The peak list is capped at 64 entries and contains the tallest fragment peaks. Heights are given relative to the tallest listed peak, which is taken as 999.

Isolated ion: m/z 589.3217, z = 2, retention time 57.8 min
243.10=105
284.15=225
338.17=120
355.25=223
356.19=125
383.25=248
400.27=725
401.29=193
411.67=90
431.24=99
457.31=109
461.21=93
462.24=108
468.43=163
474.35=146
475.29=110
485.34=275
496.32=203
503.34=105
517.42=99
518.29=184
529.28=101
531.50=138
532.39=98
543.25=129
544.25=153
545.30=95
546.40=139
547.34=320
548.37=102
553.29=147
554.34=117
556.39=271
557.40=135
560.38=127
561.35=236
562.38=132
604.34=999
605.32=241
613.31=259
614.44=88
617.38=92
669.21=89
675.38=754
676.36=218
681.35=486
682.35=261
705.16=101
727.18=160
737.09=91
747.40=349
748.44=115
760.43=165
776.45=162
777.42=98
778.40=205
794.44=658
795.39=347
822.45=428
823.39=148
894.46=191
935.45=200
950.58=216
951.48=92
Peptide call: EILFAGFPQR
Posterior probability: 0.99
Alternatives: none close
Molecular formula: C56H84N14O14; Monoisotopic mass: 1176.6291 Da; Intensity explained: 47%; Cleavages seen: 6 of 9; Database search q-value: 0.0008; Species: Trypanosoma cruzi; Order not fixed by the main ion series: E1-I2, P8-R10
Fragment matches: 400.27 [y3 +PQR]; 547.34 [y4 +F]; 604.34 [y5 +G]; 675.38 [y6 +A]; 822.45 [y7 +F]; 935.45 [y8 +L]; 468.43 [y8^2]; 243.10 [b2 +EI]; 356.19 [b3 +L]; 503.34 [b4 +F]; 778.40 [b7 +AGF]; 383.25 [y3-17]; 529.28 [y4-18]; 485.34 [b4-18]; 613.31 [b6-18]; 760.43 [b7-18]; 338.17 [b3-18 or y6^2]; 401.29 [y3 iso1]; 548.37 [y4 iso1]; 605.32 [y5 iso1]; 614.44 [b6-18 iso1]; 676.36 [y6 iso1]; 823.39 [y7 iso1]

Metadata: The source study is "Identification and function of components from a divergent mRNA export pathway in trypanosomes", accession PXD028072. Organism(s): Trypanosoma cruzi Dm28c. Recorded for this sample: strain: Dm28c; genotype: wild type. Proteolysis: trypsin. MS used: LTQ Orbitrap XL ETD. Low-resolution MS/MS; allow 0.5 m/z on fragment masses.